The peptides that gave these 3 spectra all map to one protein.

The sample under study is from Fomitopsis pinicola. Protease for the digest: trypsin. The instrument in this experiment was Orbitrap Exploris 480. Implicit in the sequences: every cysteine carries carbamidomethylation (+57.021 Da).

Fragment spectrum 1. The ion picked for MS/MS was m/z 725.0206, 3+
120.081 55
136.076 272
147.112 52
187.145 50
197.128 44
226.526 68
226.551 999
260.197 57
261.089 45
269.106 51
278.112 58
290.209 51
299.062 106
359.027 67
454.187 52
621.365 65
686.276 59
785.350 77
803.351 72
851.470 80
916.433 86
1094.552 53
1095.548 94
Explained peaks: 147.11 y1, 260.20 y2, 621.37 y5, 851.47 y7, 1094.55 y9, 269.11 b2, 454.19 b4, 803.35 b7, 916.43 b8, 686.28 b6-H2O, 120.08 imm. F, 136.08 imm. Y
Peptide matches:
* MHNAYSVIYNEMVFDVLK (prob. 99%)

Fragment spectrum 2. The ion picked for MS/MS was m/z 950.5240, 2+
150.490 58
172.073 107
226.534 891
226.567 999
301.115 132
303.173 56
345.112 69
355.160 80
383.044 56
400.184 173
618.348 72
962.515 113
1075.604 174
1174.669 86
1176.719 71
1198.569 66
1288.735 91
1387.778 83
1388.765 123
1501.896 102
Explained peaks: 618.35 y6, 962.52 y10, 1075.60 y11, 1174.67 y12, 1387.78 y14, 172.07 b2, 301.12 b3, 400.18 b4
Peptide matches:
* GNEVIVNVITGSVELSAAK (prob. 99%)

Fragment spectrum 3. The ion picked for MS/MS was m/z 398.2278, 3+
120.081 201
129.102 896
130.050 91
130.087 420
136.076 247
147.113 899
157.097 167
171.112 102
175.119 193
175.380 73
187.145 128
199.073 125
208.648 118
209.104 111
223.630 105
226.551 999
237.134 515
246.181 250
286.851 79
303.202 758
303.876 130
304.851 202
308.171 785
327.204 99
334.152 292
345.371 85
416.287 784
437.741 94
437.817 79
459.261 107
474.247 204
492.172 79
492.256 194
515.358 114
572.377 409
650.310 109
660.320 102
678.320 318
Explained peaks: 147.11 y1, 246.18 y2, 303.20 y3, 416.29 y4, 208.65 y4(2+), 515.36 y5, 572.38 y6, 237.13 b2, 308.17 b3, 492.26 b5, 678.32 b7, 474.25 b10(2+), 129.10 y1-H2O, 130.09 y1-NH3, 157.10 int GV, 171.11 int IG, 209.10 int HA, 327.20 int GVIG
Peptide matches:
* VHAPSEGVIGVK (prob. 99%)

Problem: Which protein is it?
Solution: alpha-D-xyloside xylohydrolase (FOMPIDRAFT_41842, S8G6T4, Fomitopsis schrenkii).

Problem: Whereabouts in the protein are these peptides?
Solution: VHAPSEGVIGVK (57-68), MHNAYSVIYNEMVFDVLK (447-464), GNEVIVNVITGSVELSAAK (733-751).

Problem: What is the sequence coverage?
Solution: 49 of its 774 residues (6%).